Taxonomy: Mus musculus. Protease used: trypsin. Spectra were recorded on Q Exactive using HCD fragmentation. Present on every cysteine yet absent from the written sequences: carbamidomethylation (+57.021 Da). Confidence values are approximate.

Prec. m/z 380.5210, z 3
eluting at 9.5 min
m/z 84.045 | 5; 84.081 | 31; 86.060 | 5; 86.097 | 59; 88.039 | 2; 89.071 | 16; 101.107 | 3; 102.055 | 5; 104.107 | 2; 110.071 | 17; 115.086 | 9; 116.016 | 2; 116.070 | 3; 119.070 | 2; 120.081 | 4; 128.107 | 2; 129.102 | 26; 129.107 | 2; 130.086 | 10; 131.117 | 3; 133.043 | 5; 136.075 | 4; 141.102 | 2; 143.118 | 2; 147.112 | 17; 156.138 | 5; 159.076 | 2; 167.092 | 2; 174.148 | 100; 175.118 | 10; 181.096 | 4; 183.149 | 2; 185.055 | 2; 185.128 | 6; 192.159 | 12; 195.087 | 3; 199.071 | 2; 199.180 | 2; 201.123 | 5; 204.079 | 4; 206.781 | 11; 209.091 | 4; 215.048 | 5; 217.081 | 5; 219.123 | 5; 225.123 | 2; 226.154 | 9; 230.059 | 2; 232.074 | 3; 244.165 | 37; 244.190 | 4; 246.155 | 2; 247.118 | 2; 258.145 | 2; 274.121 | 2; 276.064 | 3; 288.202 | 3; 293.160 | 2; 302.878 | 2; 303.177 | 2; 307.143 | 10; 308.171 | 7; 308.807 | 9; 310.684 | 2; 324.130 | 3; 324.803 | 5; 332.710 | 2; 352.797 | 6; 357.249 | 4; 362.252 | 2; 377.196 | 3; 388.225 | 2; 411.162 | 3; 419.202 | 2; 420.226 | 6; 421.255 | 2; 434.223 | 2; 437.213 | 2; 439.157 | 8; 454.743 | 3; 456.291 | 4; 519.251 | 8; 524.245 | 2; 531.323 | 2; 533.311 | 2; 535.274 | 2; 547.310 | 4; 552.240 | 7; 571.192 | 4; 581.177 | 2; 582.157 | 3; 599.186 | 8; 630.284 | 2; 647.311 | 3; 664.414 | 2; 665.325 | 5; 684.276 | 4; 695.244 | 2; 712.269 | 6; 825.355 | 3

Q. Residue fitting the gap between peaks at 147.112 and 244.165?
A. The spacing of 97.053 matches proline (P), whose residue mass is 97.053.

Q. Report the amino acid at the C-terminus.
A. The residue is lysine (K).

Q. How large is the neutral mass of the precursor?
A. 1138.541 Da, found by subtracting 1.00728 from the m/z and multiplying the difference by 3.

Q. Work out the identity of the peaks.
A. y(1) at 147.112 | y(2) at 244.165 | y(3) at 357.249 | y(6) at 664.414 | y(6)++ at 332.710 | y(8)++ at 454.743 | b(2) at 232.074 | y(1)-H2O at 129.102 | y(1)-NH3 at 130.086 | y(2)-H2O at 226.154 | y(7)-H2O++ at 388.225 | a(2) at 204.079 | int(GHI) at 308.171 | int(EGH) at 324.130 | int(GHII) at 421.255 | int(EGHI) at 437.213 | int(DEGH) at 439.157 | immonium E-H2O at 84.045 | immonium K-NH3 at 84.081 | immonium L/I at 86.097 | immonium D at 88.039 | immonium K at 101.107 | immonium E at 102.055 | immonium H at 110.071 | immonium C(cam) at 133.043

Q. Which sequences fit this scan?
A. ACDEGHIIPK (99%)

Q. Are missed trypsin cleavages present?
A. The peptide contains none.